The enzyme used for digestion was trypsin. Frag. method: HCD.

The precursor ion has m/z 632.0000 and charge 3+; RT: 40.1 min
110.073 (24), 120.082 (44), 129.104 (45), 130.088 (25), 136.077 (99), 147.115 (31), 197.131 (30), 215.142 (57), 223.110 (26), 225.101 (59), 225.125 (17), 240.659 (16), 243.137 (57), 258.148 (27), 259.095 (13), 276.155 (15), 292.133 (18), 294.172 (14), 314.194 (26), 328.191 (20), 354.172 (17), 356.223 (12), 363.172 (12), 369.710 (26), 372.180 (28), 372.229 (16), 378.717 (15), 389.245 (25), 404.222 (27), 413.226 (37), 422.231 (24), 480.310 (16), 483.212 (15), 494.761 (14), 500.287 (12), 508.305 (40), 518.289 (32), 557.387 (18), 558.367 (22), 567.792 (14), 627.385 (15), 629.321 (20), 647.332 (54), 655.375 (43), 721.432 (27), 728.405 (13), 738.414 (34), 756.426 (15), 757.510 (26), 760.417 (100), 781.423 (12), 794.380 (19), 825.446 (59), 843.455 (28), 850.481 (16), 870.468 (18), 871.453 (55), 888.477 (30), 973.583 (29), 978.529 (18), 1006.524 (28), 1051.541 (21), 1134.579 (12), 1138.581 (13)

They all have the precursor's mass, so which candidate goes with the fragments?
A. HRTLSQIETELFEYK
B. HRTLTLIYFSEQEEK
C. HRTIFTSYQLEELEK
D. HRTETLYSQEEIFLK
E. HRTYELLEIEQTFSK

Best fit: C
Per candidate, the matched b and y ions number 3 for A, 4 for B, 20 for C, 2 for D and 2 for E.

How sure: 99%
Labelled peaks: 760.417 = y6 | 136.077 = imm. Y | 825.446 = b7-H2O | 215.142 = internal-TI | 243.137 = internal-LE | 871.453 = y7-NH3 | 647.332 = y5 | 129.104 = y1-H2O | 120.082 = imm. F | 655.375 = b5 | 508.305 = b4 | 413.226 = b7-H2O^2 | 738.414 = b6-H2O | 518.289 = y4 | 147.115 = y1 | 197.131 = internal-TI-H2O | 888.477 = y7 | 843.455 = b7 | 372.180 = internal-LEE | 1006.524 = b8 | 258.148 = y2-H2O | 369.710 = b6-H2O^2 | 389.245 = y3 | 130.088 = y1-NH3 | 110.073 = imm. H | 422.231 = b7^2 | 1051.541 = y8 | 629.321 = y5-H2O | 328.191 = b5^2 | 978.529 = a8 | 292.133 = internal-YQ | 870.468 = y7-H2O | 354.172 = internal-LEE-H2O | 225.125 = internal-LE-H2O | 480.310 = a4 | 756.426 = b6 | 276.155 = y2 | 378.717 = b6^2 | 494.761 = b8-H2O^2 | 567.792 = b9^2 | 294.172 = b2 | 259.095 = internal-EE | 1138.581 = y9 | 1134.579 = b9